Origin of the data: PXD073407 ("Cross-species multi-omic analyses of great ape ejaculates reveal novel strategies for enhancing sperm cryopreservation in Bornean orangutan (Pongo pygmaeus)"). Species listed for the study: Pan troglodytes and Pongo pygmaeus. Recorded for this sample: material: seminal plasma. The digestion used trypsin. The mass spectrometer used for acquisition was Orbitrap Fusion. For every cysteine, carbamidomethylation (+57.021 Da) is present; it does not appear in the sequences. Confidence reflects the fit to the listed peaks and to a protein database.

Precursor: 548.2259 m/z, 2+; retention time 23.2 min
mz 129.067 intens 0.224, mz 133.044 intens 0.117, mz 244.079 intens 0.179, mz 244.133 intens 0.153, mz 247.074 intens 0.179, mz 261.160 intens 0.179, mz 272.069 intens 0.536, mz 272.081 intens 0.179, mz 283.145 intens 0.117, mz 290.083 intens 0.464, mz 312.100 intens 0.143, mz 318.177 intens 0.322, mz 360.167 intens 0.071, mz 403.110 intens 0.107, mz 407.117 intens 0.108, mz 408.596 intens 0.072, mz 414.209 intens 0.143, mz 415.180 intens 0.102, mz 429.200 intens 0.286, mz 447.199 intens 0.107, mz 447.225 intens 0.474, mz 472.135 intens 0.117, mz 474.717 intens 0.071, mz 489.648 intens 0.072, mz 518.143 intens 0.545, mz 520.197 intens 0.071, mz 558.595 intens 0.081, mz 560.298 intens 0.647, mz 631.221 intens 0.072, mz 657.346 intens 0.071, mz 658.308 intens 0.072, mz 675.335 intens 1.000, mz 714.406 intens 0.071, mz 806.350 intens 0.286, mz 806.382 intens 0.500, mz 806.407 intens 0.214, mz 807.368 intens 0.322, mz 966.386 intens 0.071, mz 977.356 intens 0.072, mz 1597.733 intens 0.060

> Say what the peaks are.
  261.16 y2
  318.18 y3
  447.23 y4
  560.30 y5
  675.34 y6
  806.38 y7
  966.39 y8
  290.08 b2
  244.13 y2-NH3
  658.31 y6-NH3
  272.07 b2-H2O
  403.11 b3-H2O
  518.14 b4-H2O
  631.22 b5-H2O
  520.20 CMDL internal
  133.04 imm. C(cam)

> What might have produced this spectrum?
ECMDLEGNK (confidence 99%)

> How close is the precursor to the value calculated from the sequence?
m/z (calc) = 548.2259; error = 0.0 ppm.

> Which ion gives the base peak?
Ion y6 is the peak at m/z 675.335: the last 6 residues (DLEGNK), charge 1+.

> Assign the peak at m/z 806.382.
m/z 806.382 is due to y7, that is, the last 7 residues (MDLEGNK), charge 1+.